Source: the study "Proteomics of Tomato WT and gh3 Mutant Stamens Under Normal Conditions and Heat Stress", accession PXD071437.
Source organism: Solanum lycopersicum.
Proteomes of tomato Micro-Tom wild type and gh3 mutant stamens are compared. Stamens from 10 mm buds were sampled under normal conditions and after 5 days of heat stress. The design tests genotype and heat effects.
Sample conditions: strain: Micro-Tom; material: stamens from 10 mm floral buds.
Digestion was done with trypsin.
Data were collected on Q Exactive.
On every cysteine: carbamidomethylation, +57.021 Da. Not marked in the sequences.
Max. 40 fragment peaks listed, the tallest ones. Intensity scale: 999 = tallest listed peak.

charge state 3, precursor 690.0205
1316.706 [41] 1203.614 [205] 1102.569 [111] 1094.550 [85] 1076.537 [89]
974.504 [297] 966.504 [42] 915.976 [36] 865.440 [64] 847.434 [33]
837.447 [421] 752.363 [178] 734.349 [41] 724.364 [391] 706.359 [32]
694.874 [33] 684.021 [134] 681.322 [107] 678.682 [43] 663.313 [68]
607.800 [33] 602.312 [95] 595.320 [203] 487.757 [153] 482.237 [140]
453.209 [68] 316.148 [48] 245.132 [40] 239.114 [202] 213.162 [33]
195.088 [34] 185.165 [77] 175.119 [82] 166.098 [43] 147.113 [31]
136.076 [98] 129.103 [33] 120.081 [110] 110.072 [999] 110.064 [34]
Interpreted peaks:
175.119,y1 +R
482.237,y4 +GSY
595.320,y5 +I
724.364,y6 +E
837.447,y7 +L
974.504,y8 +H
487.757,y8²⁺
1102.569,y9 +Q
1203.614,y10 +T
602.312,y10²⁺
1316.706,y11 +I
239.114,b2 +HT
453.209,b4 +DV
681.322,b6 +LD
752.363,b7 +A
865.440,b8 +I
1094.550,b10 +TQ
706.359,y6-H2O
663.313,b6-H2O
734.349,b7-H2O
847.434,b8-H2O
1076.537,b10-H2O
607.800,b11-NH3²⁺
684.021,parent-H2O³⁺
185.165,internal VL-CO
213.162,internal VL
110.072,Imm-H
136.076,Imm-Y
Leading candidate: HTDVLDAITQHLEIGSYR, almost certain, 99%
Neutral mass: 2067.040 Da | Order taken from the database: H1-T2, D3-V4, L5-D6, G15-Y17